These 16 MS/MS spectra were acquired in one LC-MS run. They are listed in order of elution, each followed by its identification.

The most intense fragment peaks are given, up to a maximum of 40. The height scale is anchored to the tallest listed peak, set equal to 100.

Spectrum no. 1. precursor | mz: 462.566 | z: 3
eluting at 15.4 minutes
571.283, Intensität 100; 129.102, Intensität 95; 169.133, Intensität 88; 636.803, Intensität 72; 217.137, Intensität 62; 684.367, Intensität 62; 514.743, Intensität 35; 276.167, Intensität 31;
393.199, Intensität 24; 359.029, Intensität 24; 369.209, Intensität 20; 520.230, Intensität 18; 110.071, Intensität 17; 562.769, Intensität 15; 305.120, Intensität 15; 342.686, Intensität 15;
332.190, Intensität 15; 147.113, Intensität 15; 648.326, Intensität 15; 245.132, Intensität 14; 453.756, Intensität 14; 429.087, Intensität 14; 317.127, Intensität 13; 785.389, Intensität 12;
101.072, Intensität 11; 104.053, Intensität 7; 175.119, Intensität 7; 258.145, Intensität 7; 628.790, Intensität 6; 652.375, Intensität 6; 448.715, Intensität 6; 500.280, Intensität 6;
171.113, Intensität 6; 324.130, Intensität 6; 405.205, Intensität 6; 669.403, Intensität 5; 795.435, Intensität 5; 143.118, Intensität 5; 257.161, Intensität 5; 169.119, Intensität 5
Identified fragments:
- y1 +R, 175.119
- y2 +T, 276.167
- y3 +E, 405.205
- y4 +D, 520.230
- y5 +K, 648.326
- y6 +H, 785.389
- y6++, 393.199
- y8++ +NE, 514.743
- y9++ +L, 571.283
- y10++ +M, 636.803
- b2 +LM, 245.132
- y7-H2O++, 448.715
- y9-NH3++, 562.769
- a2, 217.137
- immonium M, 104.053
- immonium H, 110.071
Candidate sequences:
1) LMLNEHKDETR	99%
Calculated mass: 1384.6769 Da

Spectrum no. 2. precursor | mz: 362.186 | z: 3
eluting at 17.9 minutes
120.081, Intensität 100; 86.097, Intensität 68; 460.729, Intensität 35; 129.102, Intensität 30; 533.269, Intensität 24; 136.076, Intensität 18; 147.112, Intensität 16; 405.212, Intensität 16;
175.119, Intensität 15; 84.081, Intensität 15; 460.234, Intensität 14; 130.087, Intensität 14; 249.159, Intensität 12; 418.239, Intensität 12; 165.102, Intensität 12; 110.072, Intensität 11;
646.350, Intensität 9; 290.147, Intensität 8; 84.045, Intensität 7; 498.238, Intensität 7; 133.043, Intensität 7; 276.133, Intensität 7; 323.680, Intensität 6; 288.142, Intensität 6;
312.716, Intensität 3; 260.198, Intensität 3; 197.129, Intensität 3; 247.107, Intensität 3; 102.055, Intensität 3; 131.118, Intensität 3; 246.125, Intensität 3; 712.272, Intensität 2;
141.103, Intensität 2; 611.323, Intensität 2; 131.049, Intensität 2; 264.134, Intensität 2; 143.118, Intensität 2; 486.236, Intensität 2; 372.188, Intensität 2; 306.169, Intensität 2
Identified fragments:
- y1 +R, 175.119
- y2 +D, 290.147
- y3 +K, 418.239
- y4 +D, 533.269
- y5 +I, 646.350
- y5++, 323.680
- y6++ +Y, 405.212
- b2 +FQ, 276.133
- y7-H2O++, 460.234
- y7-NH3++, 460.729
- immonium Q-NH3, 84.045
- immonium K-NH3, 84.081
- immonium L/I, 86.097
- immonium F, 120.081
- immonium Y, 136.076
Candidate sequences:
1) FQYIDKDR	99%
Calculated mass: 1083.5349 Da

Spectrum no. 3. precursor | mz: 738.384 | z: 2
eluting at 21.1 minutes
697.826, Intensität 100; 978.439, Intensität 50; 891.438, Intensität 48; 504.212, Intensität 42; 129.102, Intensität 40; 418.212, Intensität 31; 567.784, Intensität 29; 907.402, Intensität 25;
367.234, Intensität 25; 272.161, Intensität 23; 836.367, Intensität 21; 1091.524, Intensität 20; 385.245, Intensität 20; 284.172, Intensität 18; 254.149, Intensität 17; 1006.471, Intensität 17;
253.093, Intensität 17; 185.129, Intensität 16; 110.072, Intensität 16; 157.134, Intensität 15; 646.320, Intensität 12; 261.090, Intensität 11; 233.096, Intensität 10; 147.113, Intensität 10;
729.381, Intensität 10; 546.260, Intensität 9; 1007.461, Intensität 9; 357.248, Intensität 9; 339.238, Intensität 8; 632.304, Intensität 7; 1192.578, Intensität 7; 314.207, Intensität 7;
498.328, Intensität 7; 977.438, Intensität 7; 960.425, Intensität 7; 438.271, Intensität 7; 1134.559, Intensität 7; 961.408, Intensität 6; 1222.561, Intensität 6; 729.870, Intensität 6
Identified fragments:
- y1 +K, 147.113
- y2 +H, 284.172
- y7, 836.367
- y8 +A, 907.402
- y9 +A, 978.439
- y10 +L, 1091.524
- y10++, 546.260
- y12++ +SL, 646.320
- b2 +AL, 185.129
- b3 +S, 272.161
- b4 +L, 385.245
- b5 +L, 498.328
- y1-H2O, 129.102
- y9-H2O, 960.425
- y9-NH3, 961.408
- b3-H2O, 254.149
- b4-H2O, 367.234
- a2, 157.134
- a4, 357.248
- precursor-H2O++, 729.381
- precursor-NH3++, 729.870
- internal DH, 253.093
- internal LSL, 314.207
- immonium H, 110.072
Candidate sequences:
1) ALSLLAAGNHEDHK	99%
Calculated mass: 1474.7528 Da

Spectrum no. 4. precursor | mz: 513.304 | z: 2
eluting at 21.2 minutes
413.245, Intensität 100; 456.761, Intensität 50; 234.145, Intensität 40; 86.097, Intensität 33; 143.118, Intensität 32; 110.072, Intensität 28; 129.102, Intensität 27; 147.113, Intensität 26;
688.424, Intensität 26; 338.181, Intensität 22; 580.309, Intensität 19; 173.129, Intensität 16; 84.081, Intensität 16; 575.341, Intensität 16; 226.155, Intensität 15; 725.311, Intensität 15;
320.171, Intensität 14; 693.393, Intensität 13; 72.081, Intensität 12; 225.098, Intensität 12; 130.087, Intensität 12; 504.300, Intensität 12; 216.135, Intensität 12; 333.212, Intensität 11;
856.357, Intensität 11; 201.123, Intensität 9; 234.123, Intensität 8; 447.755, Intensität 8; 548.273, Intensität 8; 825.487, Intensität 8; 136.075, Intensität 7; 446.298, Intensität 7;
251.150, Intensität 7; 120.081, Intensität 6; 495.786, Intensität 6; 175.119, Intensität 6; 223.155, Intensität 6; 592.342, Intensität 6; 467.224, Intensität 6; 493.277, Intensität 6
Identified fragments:
- y1 +K, 147.113
- y2 +S, 234.145
- y3 +V, 333.212
- y4 +I, 446.298
- y5 +E, 575.341
- y6 +L, 688.424
- y7 +H, 825.487
- y7++, 413.245
- y8++ +S, 456.761
- b2 +LS, 201.123
- b3 +H, 338.181
- b5 +LE, 580.309
- b6 +I, 693.393
- y1-H2O, 129.102
- y1-NH3, 130.087
- y2-H2O, 216.135
- y8-H2O++, 447.755
- b3-H2O, 320.171
- a2, 173.129
- precursor-H2O++, 504.300
- internal HL-CO, 223.155
- internal SH, 225.098
- internal HL, 251.150
- internal SHLE, 467.224
- internal HLEI, 493.277
- immonium V, 72.081
- immonium K-NH3, 84.081
- immonium L/I, 86.097
- immonium H, 110.072
Candidate sequences:
1) LSHLEIVSK	99%
Calculated mass: 1024.5917 Da

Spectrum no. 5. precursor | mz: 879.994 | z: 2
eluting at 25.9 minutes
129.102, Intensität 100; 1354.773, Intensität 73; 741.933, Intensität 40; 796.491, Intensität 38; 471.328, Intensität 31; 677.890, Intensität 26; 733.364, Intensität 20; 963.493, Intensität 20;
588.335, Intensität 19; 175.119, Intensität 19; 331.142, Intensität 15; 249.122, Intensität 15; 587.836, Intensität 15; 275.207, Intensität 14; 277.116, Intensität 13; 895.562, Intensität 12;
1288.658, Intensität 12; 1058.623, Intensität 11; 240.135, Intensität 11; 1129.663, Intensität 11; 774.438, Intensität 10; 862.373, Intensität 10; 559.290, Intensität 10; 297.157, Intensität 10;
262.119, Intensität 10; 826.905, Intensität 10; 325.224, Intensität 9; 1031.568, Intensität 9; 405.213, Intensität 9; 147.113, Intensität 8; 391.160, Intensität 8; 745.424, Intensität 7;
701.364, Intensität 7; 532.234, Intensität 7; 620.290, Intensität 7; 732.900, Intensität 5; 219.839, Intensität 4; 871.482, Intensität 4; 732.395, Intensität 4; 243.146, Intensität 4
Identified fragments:
- y1 +K, 147.113
- y2 +K, 275.207
- y4 +PV, 471.328
- y7 +PVE, 796.491
- y8 +V, 895.562
- y9 +Y, 1058.623
- y10 +A, 1129.663
- y12 +PQ, 1354.773
- y12++, 677.890
- y13++ +K, 741.933
- b2 +FE, 277.116
- b3 +K, 405.213
- b6 +PQA, 701.364
- b8 +YV, 963.493
- b11 +PVE, 1288.658
- y1-H2O, 129.102
- a2, 249.122
- precursor-NH3++, 871.482
- internal PQA, 297.157
- internal PVK, 325.224
- internal PQAYV, 559.290
Candidate sequences:
1) FEKPQAYVPVEPVKK	99%
Calculated mass: 1757.9716 Da

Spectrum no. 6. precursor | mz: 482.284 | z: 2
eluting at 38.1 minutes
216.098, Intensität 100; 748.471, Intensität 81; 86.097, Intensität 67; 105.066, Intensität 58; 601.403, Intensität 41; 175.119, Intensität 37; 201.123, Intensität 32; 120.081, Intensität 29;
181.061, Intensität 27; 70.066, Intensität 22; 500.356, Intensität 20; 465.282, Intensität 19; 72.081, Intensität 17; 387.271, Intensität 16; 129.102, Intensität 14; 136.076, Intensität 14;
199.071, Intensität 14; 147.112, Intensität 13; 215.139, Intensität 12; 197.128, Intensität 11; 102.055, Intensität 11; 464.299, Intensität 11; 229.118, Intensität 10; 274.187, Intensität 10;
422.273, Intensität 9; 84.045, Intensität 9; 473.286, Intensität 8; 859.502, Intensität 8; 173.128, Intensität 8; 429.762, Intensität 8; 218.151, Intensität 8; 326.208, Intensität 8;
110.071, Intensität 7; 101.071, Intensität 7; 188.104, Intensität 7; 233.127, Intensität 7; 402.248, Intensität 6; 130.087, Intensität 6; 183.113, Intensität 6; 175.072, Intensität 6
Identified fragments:
- y1 +R, 175.119
- y2 +V, 274.187
- y3 +I, 387.271
- y4 +L, 500.356
- y5 +T, 601.403
- y6 +F, 748.471
- b2 +SQ, 216.098
- y7-NH3, 859.502
- y7-H2O++, 429.762
- b2-NH3, 199.071
- a2, 188.104
- internal TL-H2O, 197.128
- internal TL, 215.139
- immonium V, 72.081
- immonium Q-NH3, 84.045
- immonium L/I, 86.097
- immonium Q, 101.071
- immonium F, 120.081
Candidate sequences:
1) SQFTLIVR	99%
Calculated mass: 962.5549 Da

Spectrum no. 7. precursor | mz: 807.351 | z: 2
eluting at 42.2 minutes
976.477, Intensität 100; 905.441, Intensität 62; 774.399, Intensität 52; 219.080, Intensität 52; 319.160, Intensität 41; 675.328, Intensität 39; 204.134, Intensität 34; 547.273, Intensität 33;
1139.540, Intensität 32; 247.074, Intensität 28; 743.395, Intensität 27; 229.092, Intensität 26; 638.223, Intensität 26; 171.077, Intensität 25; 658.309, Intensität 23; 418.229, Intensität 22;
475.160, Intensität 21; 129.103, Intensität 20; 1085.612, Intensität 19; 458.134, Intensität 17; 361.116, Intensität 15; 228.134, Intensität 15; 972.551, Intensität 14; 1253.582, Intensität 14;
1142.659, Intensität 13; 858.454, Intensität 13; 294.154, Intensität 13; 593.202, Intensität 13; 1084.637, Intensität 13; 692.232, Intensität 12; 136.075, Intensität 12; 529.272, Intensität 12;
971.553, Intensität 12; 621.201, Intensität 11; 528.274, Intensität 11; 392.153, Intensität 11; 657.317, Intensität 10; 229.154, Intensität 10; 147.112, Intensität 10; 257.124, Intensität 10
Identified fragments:
- y1 +K, 147.112
- y2 +G, 204.134
- y3 +D, 319.160
- y4 +V, 418.229
- y5 +E, 547.273
- y6 +Q, 675.328
- y7 +V, 774.399
- y8 +M, 905.441
- y9 +A, 976.477
- y10 +Y, 1139.540
- y11 +N, 1253.582
- b2 +DM, 247.074
- b3 +N, 361.116
- b4 +N, 475.160
- b5 +Y, 638.223
- y1-H2O, 129.103
- y6-H2O, 657.317
- y6-NH3, 658.309
- b4-NH3, 458.134
- b5-NH3, 621.201
- b6-NH3, 692.232
- a2, 219.080
- internal VQ, 228.134
- internal NN, 229.092
- internal NNY, 392.153
- immonium Y, 136.075
Candidate sequences:
1) DMNNYAMVQEVDGK	99%
Calculated mass: 1612.6861 Da

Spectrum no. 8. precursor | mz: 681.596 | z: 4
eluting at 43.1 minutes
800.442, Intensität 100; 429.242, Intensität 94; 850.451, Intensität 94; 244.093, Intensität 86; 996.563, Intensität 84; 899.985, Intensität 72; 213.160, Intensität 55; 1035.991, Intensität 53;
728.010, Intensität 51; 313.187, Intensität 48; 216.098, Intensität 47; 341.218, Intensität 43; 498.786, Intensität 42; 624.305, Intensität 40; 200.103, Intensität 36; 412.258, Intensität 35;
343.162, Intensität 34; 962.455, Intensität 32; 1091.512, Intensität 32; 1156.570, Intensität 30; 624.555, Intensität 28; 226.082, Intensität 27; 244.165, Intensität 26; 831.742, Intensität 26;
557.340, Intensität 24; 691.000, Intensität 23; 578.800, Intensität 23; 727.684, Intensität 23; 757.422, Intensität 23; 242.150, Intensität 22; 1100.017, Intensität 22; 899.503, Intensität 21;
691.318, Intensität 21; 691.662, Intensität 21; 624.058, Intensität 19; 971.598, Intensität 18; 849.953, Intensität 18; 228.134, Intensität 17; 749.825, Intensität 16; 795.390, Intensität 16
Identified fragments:
- y4, 429.242
- y5 +K, 557.340
- y7 +GW, 800.442
- y8 +V, 899.503
- y9 +P, 996.563
- y9++, 498.786
- y10++ +C(+57.02), 578.800
- y18++, 1035.991
- y18+++, 691.000
- y19++ +Q, 1100.017
- b2 +LV, 213.160
- b3 +Q, 341.218
- b4 +A, 412.258
- y19-NH3++, 1091.512
- internal QA, 200.103
- internal VQ, 228.134
- internal IQ, 242.150
- internal QAI, 313.187
Candidate sequences:
1) LVQAIQFTDEHGEVC(+57.02)PVGWKPGQK	90%
Calculated mass: 2722.3537 Da

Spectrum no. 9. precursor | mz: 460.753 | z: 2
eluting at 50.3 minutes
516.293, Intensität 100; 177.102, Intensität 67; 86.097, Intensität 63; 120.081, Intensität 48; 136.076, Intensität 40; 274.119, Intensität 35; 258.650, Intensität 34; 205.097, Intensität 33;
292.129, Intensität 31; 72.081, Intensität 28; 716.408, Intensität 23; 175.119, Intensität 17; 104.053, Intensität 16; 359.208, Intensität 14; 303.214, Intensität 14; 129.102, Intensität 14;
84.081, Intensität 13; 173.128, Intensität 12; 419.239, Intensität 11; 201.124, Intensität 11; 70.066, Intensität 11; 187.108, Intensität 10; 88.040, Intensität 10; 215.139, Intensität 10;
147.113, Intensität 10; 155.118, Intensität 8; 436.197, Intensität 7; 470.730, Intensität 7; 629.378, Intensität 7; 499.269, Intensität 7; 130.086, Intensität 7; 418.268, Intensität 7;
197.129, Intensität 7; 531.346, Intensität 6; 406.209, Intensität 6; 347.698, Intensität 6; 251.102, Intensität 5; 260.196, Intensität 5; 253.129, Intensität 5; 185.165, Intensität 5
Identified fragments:
- y1 +R, 175.119
- y3 +PF, 419.239
- y4 +P, 516.293
- y4++, 258.650
- y5 +L, 629.378
- y6 +S, 716.408
- b2 +GF, 205.097
- b3 +S, 292.129
- y4-NH3, 499.269
- b3-H2O, 274.119
- a2, 177.102
- internal SL-CO, 173.128
- internal SL, 201.124
- immonium P, 70.066
- immonium L/I, 86.097
- immonium F, 120.081
Candidate sequences:
1) GFSLPPFR	99%
Calculated mass: 919.4916 Da

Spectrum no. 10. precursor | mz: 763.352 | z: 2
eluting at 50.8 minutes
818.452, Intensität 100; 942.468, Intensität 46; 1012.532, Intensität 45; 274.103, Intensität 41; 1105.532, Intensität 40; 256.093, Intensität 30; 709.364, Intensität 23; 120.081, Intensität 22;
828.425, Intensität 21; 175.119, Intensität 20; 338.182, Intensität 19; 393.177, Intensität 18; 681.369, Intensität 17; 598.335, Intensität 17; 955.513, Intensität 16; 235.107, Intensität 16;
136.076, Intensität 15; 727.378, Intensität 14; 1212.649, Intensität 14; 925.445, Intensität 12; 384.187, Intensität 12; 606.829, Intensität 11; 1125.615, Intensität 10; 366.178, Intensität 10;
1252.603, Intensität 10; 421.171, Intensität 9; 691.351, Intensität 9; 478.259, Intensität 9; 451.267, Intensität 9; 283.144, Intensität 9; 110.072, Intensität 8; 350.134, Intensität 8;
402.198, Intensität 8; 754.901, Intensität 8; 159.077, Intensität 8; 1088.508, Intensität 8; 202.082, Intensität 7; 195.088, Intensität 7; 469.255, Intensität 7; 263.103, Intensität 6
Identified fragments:
- y1 +R, 175.119
- y2 +Y, 338.182
- y3 +I, 451.267
- y4 +F, 598.335
- y5 +E, 727.378
- y6 +T, 828.425
- y7 +N, 942.468
- y8 +Y, 1105.532
- y9 +F, 1252.603
- b2 +AS, 159.077
- b3 +D, 274.103
- b4 +F, 421.171
- y5-H2O, 709.364
- y7-NH3, 925.445
- y8-NH3, 1088.508
- b3-H2O, 256.093
- a4, 393.177
- internal DF-CO, 235.107
- internal DF, 263.103
- internal SDF, 350.134
- immonium F, 120.081
- immonium Y, 136.076
Candidate sequences:
1) ASDFYNTEFIYR	99%
Calculated mass: 1524.6885 Da

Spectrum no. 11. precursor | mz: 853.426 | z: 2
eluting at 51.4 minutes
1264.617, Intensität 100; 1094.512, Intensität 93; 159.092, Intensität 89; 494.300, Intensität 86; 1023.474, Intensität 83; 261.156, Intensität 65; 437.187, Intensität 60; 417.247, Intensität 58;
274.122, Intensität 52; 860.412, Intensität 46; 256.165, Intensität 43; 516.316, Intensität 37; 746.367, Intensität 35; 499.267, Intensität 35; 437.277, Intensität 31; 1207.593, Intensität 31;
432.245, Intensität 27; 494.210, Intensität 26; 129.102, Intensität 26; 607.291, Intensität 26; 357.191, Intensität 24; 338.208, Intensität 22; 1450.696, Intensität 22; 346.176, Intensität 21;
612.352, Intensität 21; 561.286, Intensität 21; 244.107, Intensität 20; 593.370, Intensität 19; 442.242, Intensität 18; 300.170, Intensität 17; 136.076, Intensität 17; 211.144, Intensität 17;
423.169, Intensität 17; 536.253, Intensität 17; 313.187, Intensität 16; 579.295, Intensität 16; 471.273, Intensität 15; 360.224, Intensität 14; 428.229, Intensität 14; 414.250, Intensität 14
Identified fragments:
- y4, 432.245
- y5 +E, 561.286
- y7 +GQ, 746.367
- y8 +N, 860.412
- y9 +Y, 1023.474
- y10 +A, 1094.512
- y11 +L, 1207.593
- y12 +G, 1264.617
- y13 +W, 1450.696
- b3 +AAL, 256.165
- b4 +W, 442.242
- b5 +G, 499.267
- b6 +L, 612.352
- y1-H2O, 129.102
- a4, 414.250
- a5, 471.273
- internal WG, 244.107
- internal LW, 300.170
- internal LWG, 357.191
- internal ALWG, 428.229
- immonium Y, 136.076
- immonium W, 159.092
Candidate sequences:
1) AALWGLAYNGQEGVEK	90%
Calculated mass: 1704.8471 Da

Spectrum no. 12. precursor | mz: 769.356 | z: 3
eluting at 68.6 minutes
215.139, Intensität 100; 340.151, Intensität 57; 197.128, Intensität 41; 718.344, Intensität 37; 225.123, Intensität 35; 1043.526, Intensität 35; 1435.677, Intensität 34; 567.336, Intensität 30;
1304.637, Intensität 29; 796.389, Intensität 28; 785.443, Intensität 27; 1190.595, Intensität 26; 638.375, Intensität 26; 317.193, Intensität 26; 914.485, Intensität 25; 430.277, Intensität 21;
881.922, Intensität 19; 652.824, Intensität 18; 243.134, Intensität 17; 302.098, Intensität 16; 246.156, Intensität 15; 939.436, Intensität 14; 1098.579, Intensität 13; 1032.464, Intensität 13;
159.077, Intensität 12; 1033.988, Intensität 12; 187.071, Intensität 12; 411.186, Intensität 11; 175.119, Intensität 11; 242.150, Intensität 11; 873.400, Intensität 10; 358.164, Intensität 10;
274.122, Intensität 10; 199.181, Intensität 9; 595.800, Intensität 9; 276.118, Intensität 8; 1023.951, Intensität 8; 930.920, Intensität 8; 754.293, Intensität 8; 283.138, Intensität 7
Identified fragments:
- y1 +R, 175.119
- y2 +A, 246.156
- y3 +A, 317.193
- y4 +L, 430.277
- y5 +H, 567.336
- y6 +A, 638.375
- y7 +F, 785.443
- y8 +E, 914.485
- y9 +E, 1043.526
- y10 +F, 1190.595
- y10++, 595.800
- y11 +N, 1304.637
- y11++, 652.824
- y12 +M, 1435.677
- y12++, 718.344
- y14++ +GV, 796.389
- y16++ +GN, 881.922
- y17++ +D, 939.436
- y19++ +DA, 1032.464
- b2 +EI, 243.134
- b3 +D, 358.164
- y16-NH3++, 873.400
- y17-NH3++, 930.920
- y19-NH3++, 1023.951
- b2-H2O, 225.123
- b3-H2O, 340.151
- b4-H2O, 411.186
- a2, 215.139
- internal DA-CO, 159.077
- internal DA, 187.071
- internal DAD, 302.098
Candidate sequences:
1) EIDADGNGVMNFEEFAHLAAR	99%
Calculated mass: 2305.0433 Da

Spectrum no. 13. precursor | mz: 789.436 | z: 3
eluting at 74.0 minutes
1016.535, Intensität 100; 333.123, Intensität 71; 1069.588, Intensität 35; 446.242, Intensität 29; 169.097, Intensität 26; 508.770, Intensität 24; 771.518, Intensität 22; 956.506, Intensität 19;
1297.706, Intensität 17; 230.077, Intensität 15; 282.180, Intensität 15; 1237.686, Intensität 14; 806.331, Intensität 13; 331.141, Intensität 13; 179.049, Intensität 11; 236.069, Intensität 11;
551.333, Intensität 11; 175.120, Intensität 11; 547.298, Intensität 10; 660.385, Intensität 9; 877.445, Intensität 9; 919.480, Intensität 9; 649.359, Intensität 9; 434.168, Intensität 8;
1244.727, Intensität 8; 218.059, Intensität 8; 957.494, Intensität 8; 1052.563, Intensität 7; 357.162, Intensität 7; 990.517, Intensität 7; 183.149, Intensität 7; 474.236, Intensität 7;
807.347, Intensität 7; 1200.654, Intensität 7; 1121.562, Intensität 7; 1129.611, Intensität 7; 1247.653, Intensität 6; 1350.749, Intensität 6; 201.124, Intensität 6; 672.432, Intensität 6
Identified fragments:
- y1 +R, 175.120
- y4 +SWV, 547.298
- y5 +I, 660.385
- y7 +MQ, 919.480
- y8 +P, 1016.535
- y8++, 508.770
- y9 +L, 1129.611
- y10 +A, 1200.654
- y11 +P, 1297.706
- y11++, 649.359
- b9, 956.506
- b10 +L, 1069.588
- b12 +PA, 1237.686
- b13 +L, 1350.749
- b10-NH3, 1052.563
- internal PA, 169.097
- internal IS, 201.124
- internal LPA, 282.180
Candidate sequences:
1) KIELQTADGLPALPMQISWVR	90%
Calculated mass: 2365.2828 Da

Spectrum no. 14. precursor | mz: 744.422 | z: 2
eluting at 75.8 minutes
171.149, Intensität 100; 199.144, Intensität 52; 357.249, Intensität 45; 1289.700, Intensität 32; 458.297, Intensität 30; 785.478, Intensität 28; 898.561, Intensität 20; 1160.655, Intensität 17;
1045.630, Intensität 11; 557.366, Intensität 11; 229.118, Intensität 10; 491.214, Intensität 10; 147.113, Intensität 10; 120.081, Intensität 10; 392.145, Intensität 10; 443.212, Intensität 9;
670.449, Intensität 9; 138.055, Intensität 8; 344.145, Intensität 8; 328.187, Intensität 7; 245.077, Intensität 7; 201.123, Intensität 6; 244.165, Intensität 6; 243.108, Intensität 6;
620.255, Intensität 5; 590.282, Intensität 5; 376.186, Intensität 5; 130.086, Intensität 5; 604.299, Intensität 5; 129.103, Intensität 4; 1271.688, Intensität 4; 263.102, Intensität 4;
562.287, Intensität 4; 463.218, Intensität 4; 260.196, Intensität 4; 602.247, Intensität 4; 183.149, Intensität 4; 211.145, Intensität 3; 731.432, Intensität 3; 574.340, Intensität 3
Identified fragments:
- y1 +K, 147.113
- y2 +L, 260.196
- y3 +P, 357.249
- y4 +T, 458.297
- y5 +V, 557.366
- y6 +I, 670.449
- y7 +D, 785.478
- y8 +I, 898.561
- y9 +F, 1045.630
- y10 +D, 1160.655
- y11 +E, 1289.700
- b2 +VV, 199.144
- b3 +E, 328.187
- b4 +D, 443.212
- b5 +F, 590.282
- y1-H2O, 129.103
- y1-NH3, 130.086
- y11-H2O, 1271.688
- a2, 171.149
- a5, 562.287
- internal PL-CO, 183.149
- internal VT, 201.123
- internal PL, 211.145
- internal VE, 229.118
- internal ED, 245.077
- internal DF, 263.102
- internal VED, 344.145
- internal DFI, 376.186
- internal EDF, 392.145
- internal VEDF, 491.214
- immonium F, 120.081
Candidate sequences:
1) VVEDFIDIVTPLK	99%
Calculated mass: 1486.8283 Da

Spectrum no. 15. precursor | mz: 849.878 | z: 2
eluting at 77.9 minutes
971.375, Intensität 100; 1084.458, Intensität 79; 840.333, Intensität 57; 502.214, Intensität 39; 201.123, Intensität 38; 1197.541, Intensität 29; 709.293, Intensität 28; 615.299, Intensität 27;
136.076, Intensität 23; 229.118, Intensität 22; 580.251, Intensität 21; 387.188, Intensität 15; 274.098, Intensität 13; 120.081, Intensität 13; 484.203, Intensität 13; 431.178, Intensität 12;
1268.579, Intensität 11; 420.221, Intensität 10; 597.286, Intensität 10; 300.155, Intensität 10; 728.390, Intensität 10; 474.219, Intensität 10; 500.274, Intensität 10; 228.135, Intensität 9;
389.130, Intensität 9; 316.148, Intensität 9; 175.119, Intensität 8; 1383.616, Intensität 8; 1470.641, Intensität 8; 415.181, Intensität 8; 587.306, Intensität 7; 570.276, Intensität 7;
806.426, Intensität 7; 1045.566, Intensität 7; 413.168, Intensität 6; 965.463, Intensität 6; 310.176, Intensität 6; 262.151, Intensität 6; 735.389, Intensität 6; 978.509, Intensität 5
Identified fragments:
- y1 +R, 175.119
- y2 +S, 262.151
- y4 +GT, 420.221
- y5 +C(+57.02), 580.251
- y6 +E, 709.293
- y7 +M, 840.333
- y8 +M, 971.375
- y9 +L, 1084.458
- y10 +L, 1197.541
- y11 +A, 1268.579
- y12 +D, 1383.616
- y13 +S, 1470.641
- b2 +DL, 229.118
- b3 +S, 316.148
- b4 +D, 431.178
- b5 +A, 502.214
- b6 +L, 615.299
- b4-H2O, 413.168
- b5-H2O, 484.203
- b6-H2O, 597.286
- a2, 201.123
- a5, 474.219
- a6, 587.306
- internal DAL, 300.155
- internal LSDA, 387.188
Candidate sequences:
1) DLSDALLMMEC(+57.02)GTSR	99%
Calculated mass: 1697.7423 Da

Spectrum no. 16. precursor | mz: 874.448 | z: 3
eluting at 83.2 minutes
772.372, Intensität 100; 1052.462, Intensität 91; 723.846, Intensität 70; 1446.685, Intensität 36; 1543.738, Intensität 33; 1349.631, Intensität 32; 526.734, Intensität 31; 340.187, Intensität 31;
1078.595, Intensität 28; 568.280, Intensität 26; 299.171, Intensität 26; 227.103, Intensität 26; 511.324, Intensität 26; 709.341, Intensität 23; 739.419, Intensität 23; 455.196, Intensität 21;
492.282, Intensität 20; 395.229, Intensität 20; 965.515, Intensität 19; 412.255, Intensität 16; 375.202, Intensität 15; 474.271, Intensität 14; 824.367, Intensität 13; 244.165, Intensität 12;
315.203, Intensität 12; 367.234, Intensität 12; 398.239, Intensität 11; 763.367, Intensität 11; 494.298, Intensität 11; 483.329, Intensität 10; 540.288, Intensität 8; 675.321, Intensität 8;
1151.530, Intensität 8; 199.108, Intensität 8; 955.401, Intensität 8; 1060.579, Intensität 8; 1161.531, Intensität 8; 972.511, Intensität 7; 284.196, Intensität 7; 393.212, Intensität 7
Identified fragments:
- y5, 709.341
- y6 +D, 824.367
- y7 +M, 955.401
- y8 +P, 1052.462
- y8++, 526.734
- y9 +V, 1151.530
- y11 +PT, 1349.631
- y11++, 675.321
- y12 +P, 1446.685
- y12++, 723.846
- y13 +P, 1543.738
- y13++, 772.372
- b3 +QGI, 299.171
- b4 +I, 412.255
- b5 +V, 511.324
- b7 +PM, 739.419
- b9 +PE, 965.515
- b10 +L, 1078.595
- y13-H2O++, 763.367
- b4-NH3, 395.229
- b5-NH3, 494.298
- b10-H2O, 1060.579
- a5, 483.329
- internal PT, 199.108
- internal PE, 227.103
- internal GII, 284.196
- internal PEL, 340.187
- internal PPPT, 393.212
- internal PMPE, 455.196
- internal PPPTV, 492.282
- internal PMPEL, 568.280
Candidate sequences:
1) QGIIVPMPELPPPTVPMDYNWAR	99%
Calculated mass: 2620.3182 Da

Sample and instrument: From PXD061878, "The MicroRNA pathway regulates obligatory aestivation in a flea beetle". Biological source: Psylliodes chrysocephalus. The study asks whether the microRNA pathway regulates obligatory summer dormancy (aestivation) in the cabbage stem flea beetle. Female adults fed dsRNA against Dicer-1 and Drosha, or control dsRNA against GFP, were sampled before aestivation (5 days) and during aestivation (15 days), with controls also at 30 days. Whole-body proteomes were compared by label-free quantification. Sample details: material: whole body, adult females (pool of 4). Proteolysis: trypsin. Setup: Q Exactive, HCD.